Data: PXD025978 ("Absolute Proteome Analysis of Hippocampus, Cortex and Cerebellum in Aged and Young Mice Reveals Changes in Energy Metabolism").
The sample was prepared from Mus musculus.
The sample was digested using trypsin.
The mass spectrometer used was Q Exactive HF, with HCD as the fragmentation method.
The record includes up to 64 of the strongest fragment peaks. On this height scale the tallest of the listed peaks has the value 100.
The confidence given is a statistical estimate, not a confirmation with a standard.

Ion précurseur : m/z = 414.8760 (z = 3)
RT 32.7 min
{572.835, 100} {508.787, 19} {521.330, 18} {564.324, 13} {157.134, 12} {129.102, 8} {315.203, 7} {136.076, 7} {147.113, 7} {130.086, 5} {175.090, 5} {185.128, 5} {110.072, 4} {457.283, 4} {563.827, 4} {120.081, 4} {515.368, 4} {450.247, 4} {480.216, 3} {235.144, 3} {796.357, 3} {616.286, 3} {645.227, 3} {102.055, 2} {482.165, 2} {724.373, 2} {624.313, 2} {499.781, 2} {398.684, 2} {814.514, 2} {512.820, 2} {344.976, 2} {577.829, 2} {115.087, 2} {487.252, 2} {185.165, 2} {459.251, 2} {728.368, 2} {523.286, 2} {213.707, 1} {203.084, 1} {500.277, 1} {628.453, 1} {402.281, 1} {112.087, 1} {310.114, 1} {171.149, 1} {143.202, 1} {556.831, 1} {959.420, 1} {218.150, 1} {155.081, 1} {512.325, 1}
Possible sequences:
1. ALVYGN[+0.9840]HGDPAK, 95%
Formula: C55H83N15O18
Monoisotopic mass: 1241.6041 Da
Precursor error: +1.7 ppm
Backbone bonds with an ion: 8 of 11
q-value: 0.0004
Protein match: Enoyl-[acyl-carrier-protein] reductase, mitochondrial (Mecr, Q9DCS3)
Position in protein: 45-56
Protein's organism: Mus musculus
Neutral mass: 1241.606 Da
Order not shown by the fragments: A1-L2, G5-N6, G8-D9
Labelled peaks:
- a_2+, 157.134
- y_1-H2O+, 129.102
- y_3+, 315.203
- Imm-Y, 136.076
- y_1+, 147.113
- y_1-NH3+, 130.086
- b_2+, 185.128
- Imm-H, 110.072
- y_9++, 480.216
- y_8+, 796.357
- y_6+, 624.313
- y_8++, 398.684
- y_5+, 487.252
- internal-GN[+0.9840]H, 310.114
- y_9+, 959.420
- y_2+, 218.150